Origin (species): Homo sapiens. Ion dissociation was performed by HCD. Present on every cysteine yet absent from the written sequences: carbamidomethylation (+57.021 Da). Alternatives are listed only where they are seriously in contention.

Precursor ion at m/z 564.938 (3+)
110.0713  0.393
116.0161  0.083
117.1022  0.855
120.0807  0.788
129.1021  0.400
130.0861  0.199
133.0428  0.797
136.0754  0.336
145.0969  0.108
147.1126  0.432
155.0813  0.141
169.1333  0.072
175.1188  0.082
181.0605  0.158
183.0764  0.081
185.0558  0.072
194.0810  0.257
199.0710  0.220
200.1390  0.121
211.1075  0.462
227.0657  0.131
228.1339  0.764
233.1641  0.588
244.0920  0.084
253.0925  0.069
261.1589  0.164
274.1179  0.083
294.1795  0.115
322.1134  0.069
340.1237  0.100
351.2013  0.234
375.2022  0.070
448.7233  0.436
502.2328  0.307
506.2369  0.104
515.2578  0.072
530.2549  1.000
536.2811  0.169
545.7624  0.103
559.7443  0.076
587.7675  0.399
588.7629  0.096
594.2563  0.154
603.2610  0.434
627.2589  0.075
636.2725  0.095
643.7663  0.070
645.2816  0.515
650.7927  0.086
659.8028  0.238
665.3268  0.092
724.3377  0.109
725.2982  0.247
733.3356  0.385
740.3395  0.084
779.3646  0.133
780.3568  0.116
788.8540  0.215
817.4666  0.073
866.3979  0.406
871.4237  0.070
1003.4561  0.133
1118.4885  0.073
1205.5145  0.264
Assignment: VQFISDHSNEGQGFK (prob. 99%)
PTMs: none; Calculated monoisotopic mass: 1691.7903 Da; Share of listed intensity explained: 54%; Protein's organism: Homo sapiens; Neutral mass: 1691.792 Da
What each peak is:
147.1126	y1
294.1795	y2
351.2013	y3
536.2811	y5
665.3268	y6
779.3646	y7
866.3979	y8
1003.4561	y9
502.2328	y9(2+)
1118.4885	y10
559.7443	y10(2+)
1205.5145	y11
603.2610	y11(2+)
659.8028	y12(2+)
733.3356	y13(2+)
228.1339	b2
375.2022	b3
129.1021	y1-H2O
130.0861	y1-NH3
594.2563	y11-H2O(2+)
650.7927	y12-H2O(2+)
724.3377	y13-H2O(2+)
788.8540	y14-NH3(2+)
211.1075	b2-NH3
200.1390	a2
233.1641	internal FI-CO
244.0920	internal NE
253.0925	internal DH
261.1589	internal FI
322.1134	internal SDH-H2O
340.1237	internal SDH
110.0713	immonium H
120.0807	immonium F